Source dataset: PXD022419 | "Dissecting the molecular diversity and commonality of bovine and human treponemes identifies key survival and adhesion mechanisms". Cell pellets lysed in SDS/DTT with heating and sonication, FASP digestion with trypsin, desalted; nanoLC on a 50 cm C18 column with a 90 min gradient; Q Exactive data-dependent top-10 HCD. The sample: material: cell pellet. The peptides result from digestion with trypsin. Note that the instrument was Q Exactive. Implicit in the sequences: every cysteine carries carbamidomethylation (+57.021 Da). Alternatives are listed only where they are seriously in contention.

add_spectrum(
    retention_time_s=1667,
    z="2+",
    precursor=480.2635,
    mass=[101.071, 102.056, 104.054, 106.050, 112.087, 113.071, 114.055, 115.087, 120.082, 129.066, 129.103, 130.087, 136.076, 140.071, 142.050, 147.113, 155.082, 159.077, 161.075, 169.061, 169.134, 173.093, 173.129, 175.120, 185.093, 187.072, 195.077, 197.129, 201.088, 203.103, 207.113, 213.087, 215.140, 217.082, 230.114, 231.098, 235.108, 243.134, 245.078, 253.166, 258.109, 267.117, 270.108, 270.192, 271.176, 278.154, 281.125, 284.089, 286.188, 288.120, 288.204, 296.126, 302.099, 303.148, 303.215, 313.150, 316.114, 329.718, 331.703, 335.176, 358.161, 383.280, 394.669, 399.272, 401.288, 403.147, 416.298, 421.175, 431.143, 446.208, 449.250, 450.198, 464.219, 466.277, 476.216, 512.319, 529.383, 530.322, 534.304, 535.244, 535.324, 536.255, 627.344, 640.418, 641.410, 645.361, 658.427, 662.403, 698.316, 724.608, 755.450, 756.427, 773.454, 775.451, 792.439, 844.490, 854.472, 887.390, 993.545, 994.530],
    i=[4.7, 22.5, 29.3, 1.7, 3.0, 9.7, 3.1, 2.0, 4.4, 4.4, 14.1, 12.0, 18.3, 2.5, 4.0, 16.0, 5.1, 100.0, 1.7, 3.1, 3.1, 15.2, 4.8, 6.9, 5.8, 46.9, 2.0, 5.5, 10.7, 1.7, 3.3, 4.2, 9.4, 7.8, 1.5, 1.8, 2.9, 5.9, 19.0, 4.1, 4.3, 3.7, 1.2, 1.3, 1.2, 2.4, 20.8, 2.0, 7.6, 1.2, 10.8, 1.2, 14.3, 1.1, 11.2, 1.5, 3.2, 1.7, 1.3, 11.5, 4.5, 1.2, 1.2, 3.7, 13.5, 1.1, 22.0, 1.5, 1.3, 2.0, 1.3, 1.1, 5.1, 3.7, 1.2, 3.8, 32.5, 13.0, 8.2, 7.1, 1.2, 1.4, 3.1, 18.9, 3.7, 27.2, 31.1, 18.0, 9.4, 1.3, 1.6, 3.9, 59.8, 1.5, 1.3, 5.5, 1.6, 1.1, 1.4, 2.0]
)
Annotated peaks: {"102.056": "imm(E)", "112.087": "imm(R-NH3)", "129.103": "y1-H2O", "130.087": "y1-NH3", "147.113": "y1", "159.077": "a2", "169.061": "b2-H2O", "187.072": "b2", "215.140": "EL-CO internal", "217.082": "DE-CO internal", "243.134": "EL internal", "245.078": "DE internal", "270.192": "LR internal", "284.089": "b3-H2O", "286.188": "y2-NH3", "302.099": "b3", "303.215": "y2", "316.114": "ADE internal", "329.718": "y5++", "358.161": "DEL internal", "383.280": "LLR internal", "399.272": "y3-NH3", "403.147": "a4", "416.298": "y3", "431.143": "b4", "512.319": "ELLR internal", "529.383": "y4", "640.418": "y5-H2O", "658.427": "y5", "755.450": "y6-H2O", "756.427": "y6-NH3", "773.454": "y6", "844.490": "y7"}
Peptide: DADELLRK
Match confidence: 0.99
Chemical formula: C40H70N12O15 | Bond coverage: 7 of 7 | From protein: Alkyl hydroperoxide reductase C (ahpC, A0A0B7GXQ1) | Residues the ladder does not order: none